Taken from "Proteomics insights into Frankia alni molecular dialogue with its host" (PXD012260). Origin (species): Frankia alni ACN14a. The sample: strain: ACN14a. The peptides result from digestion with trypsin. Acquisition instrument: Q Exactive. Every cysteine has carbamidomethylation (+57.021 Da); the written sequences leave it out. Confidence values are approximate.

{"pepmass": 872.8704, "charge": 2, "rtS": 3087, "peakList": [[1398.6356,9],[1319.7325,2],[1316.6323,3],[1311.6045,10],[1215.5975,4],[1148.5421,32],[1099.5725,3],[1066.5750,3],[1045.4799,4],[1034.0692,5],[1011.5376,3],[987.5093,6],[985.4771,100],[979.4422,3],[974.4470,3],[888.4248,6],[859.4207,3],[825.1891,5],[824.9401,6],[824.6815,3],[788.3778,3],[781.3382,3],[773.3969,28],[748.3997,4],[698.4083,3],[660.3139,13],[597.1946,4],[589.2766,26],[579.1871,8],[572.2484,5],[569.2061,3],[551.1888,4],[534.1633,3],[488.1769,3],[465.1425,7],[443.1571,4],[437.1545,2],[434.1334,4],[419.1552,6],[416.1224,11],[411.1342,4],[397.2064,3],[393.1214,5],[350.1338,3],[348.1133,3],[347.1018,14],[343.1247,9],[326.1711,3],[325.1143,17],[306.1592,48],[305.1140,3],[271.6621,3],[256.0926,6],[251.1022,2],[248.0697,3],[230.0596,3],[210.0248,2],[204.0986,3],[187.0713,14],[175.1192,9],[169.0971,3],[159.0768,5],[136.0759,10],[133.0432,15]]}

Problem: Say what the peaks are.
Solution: y1 +R (175.12) | y2 +M (306.16) | y5 +PAD (589.28) | y6 +A (660.31) | y7 +L (773.40) | y8 +D (888.42) | y9 +P (985.48) | y10 +Y (1148.54) | y11 +Y (1311.60) | y12 +S (1398.64) | b2 +DA (187.07) | b3 +C (347.10) | b4 +S (434.13) | b5 +Y (597.19) | y5-17 (572.25) | b4-18 (416.12) | b5-18 (579.19) | a2 (159.08) | a5 (569.21) | int. AP (169.10) | int. CS-18 (230.06) | int. CS (248.07) | int. SY (251.10) | int. PDL (326.17) | int. CSY-18 (393.12) | int. PDLA (397.21) | int. CSY (411.13) | immonium C(cam) (133.04) | immonium Y (136.08)

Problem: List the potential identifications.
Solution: DACSYYPDLAPADMR
How sure: 99%
Also possible: none in contention

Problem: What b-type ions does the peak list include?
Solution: b2, b3, b4 and b5.